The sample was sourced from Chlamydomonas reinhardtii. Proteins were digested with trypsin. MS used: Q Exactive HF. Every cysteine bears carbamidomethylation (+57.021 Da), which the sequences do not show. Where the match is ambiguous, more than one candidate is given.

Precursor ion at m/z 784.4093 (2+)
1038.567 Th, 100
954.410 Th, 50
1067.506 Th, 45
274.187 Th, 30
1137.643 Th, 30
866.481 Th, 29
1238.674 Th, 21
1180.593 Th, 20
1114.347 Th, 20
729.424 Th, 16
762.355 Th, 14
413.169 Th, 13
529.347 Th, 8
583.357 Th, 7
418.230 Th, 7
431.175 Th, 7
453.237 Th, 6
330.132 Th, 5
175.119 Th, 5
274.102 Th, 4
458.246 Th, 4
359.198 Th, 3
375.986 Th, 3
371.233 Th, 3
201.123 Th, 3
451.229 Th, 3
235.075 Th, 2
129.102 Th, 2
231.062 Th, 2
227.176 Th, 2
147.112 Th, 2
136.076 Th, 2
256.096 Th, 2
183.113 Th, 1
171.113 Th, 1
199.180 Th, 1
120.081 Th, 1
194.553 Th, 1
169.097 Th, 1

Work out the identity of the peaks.
y9 1038.567
y2 274.187
y10 1137.643
y7 866.481
y11 1238.674
y6 729.424
b4-H2O 413.169
b4 431.175
b3 330.132
y1 175.119
VT internal 201.123
b2 231.062
LL internal 227.176
VT-H2O internal 183.113
LL-CO internal 199.180

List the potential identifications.
DDVTVTAHNLLDVR (99%)

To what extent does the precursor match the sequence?
Theory gives m/z 784.4074; the error is then +2.5 ppm.

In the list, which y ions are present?
y1, y2, y6, y7, y9, y10 and y11.

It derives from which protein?
Malate synthase (MS1, Q6X898), residues 396 to 409.